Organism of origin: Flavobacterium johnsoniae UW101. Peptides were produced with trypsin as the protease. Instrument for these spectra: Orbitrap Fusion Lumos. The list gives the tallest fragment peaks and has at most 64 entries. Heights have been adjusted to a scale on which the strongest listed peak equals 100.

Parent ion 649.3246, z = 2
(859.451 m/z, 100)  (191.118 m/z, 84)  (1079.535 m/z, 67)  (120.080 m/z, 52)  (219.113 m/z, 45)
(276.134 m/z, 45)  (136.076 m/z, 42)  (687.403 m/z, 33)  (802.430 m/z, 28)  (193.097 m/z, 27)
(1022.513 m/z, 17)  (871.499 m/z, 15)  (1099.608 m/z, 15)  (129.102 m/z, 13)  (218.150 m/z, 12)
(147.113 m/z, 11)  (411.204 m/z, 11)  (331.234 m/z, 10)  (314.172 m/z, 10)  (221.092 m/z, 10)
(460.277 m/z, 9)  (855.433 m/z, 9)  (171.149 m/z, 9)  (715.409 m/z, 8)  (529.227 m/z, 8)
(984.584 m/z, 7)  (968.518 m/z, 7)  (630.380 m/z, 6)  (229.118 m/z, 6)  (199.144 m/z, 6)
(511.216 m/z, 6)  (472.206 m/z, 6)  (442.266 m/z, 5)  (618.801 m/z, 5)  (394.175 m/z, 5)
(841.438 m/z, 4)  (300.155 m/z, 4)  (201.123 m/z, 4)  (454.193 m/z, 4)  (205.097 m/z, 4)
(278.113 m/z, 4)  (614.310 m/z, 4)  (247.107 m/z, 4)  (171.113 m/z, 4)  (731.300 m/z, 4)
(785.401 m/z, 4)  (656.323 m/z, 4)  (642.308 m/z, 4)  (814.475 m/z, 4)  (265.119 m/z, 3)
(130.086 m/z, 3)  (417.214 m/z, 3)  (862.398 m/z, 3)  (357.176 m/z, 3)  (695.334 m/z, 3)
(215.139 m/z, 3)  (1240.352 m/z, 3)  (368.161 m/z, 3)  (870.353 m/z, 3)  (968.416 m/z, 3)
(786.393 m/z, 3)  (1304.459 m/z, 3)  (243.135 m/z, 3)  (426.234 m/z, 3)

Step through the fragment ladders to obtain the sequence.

Precursor m/z 649.3246 at 2+ works out to 1296.635 Da neutral mass.

y-ion series, C-terminus onward, starting at 19.018 (water plus a proton):
y1 147.113: +128.095 = K
y2 218.150: +71.037 = A
y3 331.234: +113.084 = L/I
y4 460.277: +129.043 = E
y6 630.380: +170.103 = possibly A + V, or G + L/I (order not shown)
y7 687.403: +57.023 = G
y8 802.430: +115.027 = a gap consistent with D
y9 859.451: +57.021 = G
y10 1022.513: +163.062 = Y
y11 1079.535: +57.022 = G
From the last y ion to the intact peptide (MH+): 218.11 = possibly A + F (order not shown)

b ions read from the N-terminal end; the starting point is a proton (1.007):
b2 219.113: +218.106 = possibly A + F (order not shown)
b3 276.134: +57.021 = G

Reading, N- to C-terminus: {218.106}GYG{115.027}G{170.103}ELAK (unresolved stretches are given as masses). L stands for leucine or isoleucine, which have the same mass.

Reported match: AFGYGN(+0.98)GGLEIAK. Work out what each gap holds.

AF accounts for the 218.106 gap (calc. 218.106).
N(+0.98) accounts for the 115.027 gap (calc. 115.027).
GL accounts for the 170.103 gap (calc. 170.106).
Calculated mass 1296.635 Da; observed 1296.635 Da.

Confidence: 0.99
Fragment ions: 859.451 y9 | 191.118 a2 | 1079.535 y11 | 120.080 imm(F) | 219.113 b2 | 276.134 b3 | 136.076 imm(Y) | 687.403 y7 | 802.430 y8 | 193.097 internal GY-CO | 1022.513 y10 | 129.102 y1-H2O | 218.150 y2 | 147.113 y1 | 331.234 y3 | 314.172 internal EIA | 221.092 internal GY | 460.277 y4 | 630.380 y6 | 442.266 y4-H2O | 841.438 y9-H2O | 300.155 internal GLE | 201.123 y2-NH3 | 205.097 internal FG | 278.113 internal GYG | 171.113 internal GL | 785.401 y8-NH3 | 130.086 y1-NH3 | 357.176 internal GGLE | 215.139 internal LE-CO | 368.161 internal FGY | 243.135 internal LE